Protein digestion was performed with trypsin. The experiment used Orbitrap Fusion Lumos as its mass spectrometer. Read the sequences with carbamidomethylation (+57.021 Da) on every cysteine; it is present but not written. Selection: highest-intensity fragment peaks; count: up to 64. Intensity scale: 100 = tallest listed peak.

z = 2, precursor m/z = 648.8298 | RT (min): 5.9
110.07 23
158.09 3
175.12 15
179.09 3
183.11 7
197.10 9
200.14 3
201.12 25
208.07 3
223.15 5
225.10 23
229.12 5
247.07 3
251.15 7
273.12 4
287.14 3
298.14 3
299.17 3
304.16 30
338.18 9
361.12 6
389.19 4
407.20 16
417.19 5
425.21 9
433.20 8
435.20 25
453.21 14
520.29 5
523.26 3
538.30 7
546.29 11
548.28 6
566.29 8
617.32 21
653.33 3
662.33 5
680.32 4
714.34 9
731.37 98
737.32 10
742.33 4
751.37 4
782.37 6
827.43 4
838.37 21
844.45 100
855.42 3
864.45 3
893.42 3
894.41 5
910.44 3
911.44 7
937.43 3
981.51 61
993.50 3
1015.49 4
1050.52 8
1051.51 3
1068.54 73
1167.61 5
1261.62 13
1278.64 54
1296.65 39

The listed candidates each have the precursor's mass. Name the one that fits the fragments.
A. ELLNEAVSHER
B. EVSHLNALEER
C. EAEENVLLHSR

Pick B, EVSHLNALEER. How many b and y ions match? 4 for A, 16 for B and 2 for C.

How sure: very strong, 99%
Labelled peaks: 110.07 imm. H; 158.09 y_1-NH3; 175.12 y_1; 197.10 int SH-CO; 201.12 a_2; 223.15 int HL-CO; 225.10 int SH; 229.12 b_2; 251.15 int HL; 287.14 y_2-NH3; 298.14 b_3-H2O; 299.17 int LNA; 304.16 y_2; 338.18 int SHL; 425.21 a_4; 433.20 y_3; 435.20 b_4-H2O; 453.21 b_4; 538.30 a_5; 546.29 y_4; 548.28 b_5-H2O; 566.29 b_5; 617.32 y_5; 662.33 b_6-H2O; 714.34 y_6-NH3; 731.37 y_6; 751.37 b_7; 827.43 y_7-NH3; 844.45 y_7; 864.45 b_8; 981.51 y_8; 993.50 b_9; 1050.52 y_9-H2O; 1051.51 y_9-NH3; 1068.54 y_9; 1167.61 y_10; 1296.65 parent